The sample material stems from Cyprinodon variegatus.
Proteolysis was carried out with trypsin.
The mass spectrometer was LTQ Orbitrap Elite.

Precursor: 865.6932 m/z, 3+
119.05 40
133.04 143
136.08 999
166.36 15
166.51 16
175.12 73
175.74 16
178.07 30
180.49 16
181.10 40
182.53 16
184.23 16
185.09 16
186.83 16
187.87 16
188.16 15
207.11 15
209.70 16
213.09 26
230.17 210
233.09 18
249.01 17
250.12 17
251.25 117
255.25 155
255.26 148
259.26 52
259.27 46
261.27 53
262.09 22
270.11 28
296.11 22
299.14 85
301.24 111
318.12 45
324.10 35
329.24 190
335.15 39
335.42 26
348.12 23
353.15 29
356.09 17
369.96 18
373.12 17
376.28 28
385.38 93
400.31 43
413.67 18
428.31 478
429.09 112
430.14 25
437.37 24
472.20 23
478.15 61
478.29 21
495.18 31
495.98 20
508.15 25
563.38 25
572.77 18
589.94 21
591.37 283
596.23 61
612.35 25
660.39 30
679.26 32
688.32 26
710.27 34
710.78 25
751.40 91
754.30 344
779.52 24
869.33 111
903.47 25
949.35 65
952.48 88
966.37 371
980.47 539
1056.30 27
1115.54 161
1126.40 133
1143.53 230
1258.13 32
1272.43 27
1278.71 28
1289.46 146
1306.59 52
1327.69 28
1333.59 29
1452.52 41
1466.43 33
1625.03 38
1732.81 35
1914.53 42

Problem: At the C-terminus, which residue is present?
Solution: Arginine [R].

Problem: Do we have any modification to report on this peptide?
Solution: Yes, report a TMT 6/10/11-plex tag on the N-terminus, carbamidomethylation on C4, carbamidomethylation on C10, carbamidomethylation on C16 and carbamidomethylation on C17.

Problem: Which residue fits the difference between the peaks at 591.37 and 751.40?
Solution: Gap of 160.03 observed, consistent with residue mass 160.03 for cysteine (C) with carbamidomethylation.

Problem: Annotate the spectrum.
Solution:
175.12,y1 +R
335.15,y2 +C(+57.02)
495.18,y3 +C(+57.02)
596.23,y4 +T
754.30,y6 +GT
869.33,y7 +D
966.37,y8 +P
1126.40,y9 +C(+57.02)
329.24,b1 +(+229.16)-V
428.31,b2 +V
591.37,b3 +Y
751.40,b4 +C(+57.02)
980.47,b6 +DN
1143.53,b7 +Y
1306.59,b8 +Y
318.12,y2-NH3
478.15,y3-NH3
679.26,y5-H2O
949.35,y8-NH3
1272.43,y10-NH3
301.24,a1
400.31,a2
563.38,a3
952.48,a6
1115.54,a7
185.09,internal-PD-CO
213.09,internal-PD
262.09,internal-TC(+57.02)
270.11,internal-PDG
296.11,internal-YC(+57.02)-CO
324.10,internal-YC(+57.02)
373.12,internal-C(+57.02)PD
430.14,internal-C(+57.02)PDG
472.20,internal-PDGTT
133.04,C(cam) immonium
136.08,Y immonium
230.17,intact tag

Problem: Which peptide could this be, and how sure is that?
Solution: (+229.16)-VVYC(+57.02)DNYYYC(+57.02)PDGTTC(+57.02)C(+57.02)R
Est. probability: 99%

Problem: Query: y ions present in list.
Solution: y1, y2, y3, y4, y6, y7, y8 and y9.

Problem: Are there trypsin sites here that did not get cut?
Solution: It has none.

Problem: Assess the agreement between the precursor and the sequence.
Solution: theoretical_mz=865.6919; error=+1.6 ppm.

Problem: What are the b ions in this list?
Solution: b1, b2, b3, b4, b6, b7 and b8.